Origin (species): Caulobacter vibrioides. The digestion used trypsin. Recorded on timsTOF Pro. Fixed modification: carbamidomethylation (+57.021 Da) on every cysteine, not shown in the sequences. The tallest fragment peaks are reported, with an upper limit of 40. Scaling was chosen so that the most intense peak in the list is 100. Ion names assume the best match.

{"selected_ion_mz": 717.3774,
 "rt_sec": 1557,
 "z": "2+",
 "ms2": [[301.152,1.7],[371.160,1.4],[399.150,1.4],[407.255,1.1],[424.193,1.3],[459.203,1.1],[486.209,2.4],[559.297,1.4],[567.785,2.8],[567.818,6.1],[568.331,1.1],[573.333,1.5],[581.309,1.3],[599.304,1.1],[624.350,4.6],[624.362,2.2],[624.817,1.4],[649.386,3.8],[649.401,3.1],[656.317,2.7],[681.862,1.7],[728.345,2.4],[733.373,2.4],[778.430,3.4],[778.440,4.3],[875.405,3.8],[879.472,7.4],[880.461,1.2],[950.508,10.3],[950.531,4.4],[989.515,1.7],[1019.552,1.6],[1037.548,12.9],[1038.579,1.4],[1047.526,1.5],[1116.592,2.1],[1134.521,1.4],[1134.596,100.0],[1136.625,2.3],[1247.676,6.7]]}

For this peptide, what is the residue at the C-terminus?
Lysine (K).

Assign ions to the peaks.
407.255 y_3, 559.297 y_10-NH3^2, 624.350 y_11^2, 649.386 y_5, 656.317 b_7, 681.862 y_12^2, 778.430 y_6, 879.472 y_7, 950.508 y_8, 1019.552 y_9-H2O, 1037.548 y_9, 1116.592 y_10-H2O, 1134.596 y_10, 1247.676 y_11

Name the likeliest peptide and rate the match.
ADLPSATEIEFLK (confidence 0.99)

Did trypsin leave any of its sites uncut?
Missed cleavages: none.

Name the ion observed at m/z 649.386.
Ion y_5 is the peak at m/z 649.386: the last 5 residues (IEFLK), charge 1+.

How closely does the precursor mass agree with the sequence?
theoretical_mz=717.3798; error=-3.3 ppm.